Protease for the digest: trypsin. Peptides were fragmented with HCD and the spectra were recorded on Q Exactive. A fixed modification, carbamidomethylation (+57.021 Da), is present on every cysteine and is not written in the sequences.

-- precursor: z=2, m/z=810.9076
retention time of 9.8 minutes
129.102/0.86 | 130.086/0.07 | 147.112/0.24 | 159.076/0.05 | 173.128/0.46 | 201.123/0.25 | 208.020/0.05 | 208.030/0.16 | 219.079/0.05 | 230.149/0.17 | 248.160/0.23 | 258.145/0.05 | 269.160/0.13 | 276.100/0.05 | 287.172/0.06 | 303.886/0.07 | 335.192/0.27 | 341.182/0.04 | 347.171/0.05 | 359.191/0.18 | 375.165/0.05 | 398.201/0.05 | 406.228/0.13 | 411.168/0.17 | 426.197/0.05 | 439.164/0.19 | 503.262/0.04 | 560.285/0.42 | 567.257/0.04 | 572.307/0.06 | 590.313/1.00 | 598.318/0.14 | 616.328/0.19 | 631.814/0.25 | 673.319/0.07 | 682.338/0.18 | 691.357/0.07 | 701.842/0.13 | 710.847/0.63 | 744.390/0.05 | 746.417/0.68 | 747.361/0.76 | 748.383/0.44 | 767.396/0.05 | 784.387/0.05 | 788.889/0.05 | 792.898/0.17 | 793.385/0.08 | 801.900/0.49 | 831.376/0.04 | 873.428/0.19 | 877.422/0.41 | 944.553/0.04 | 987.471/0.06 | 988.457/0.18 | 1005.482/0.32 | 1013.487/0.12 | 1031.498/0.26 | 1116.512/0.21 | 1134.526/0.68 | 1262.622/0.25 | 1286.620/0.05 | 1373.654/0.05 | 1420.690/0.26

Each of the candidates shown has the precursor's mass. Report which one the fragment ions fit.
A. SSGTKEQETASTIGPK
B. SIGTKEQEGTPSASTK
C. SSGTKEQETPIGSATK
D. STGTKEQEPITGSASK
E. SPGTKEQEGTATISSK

SIGTKEQEGTPSASTK, choice B.

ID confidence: 99%
Peaks accounted for: y1 at 147.112, y2 at 248.160, y3 at 335.192, y4 at 406.228, y6 at 590.313, y7 at 691.357, y8 at 748.383, y9 at 877.422, y10 at 1005.482, y11 at 1134.526, y12 at 1262.622, y12^2 at 631.814, y13^2 at 682.338, y14 at 1420.690, y14^2 at 710.847, y15^2 at 767.396, b2 at 201.123, b3 at 258.145, b4 at 359.191, b6 at 616.328, b7 at 744.390, b8 at 873.428, b10 at 1031.498, b13 at 1286.620, b14 at 1373.654, y1-18 at 129.102, y1-17 at 130.086, y6-18 at 572.307, y10-18 at 987.471, y10-17 at 988.457, y11-18 at 1116.512, y14-18^2 at 701.842, b4-18 at 341.182, b6-18 at 598.318, b10-18 at 1013.487, a2 at 173.128, a3 at 230.149, precursor-18^2 at 801.900, internal GT at 159.076, internal GTK-18 at 269.160, internal GTK at 287.172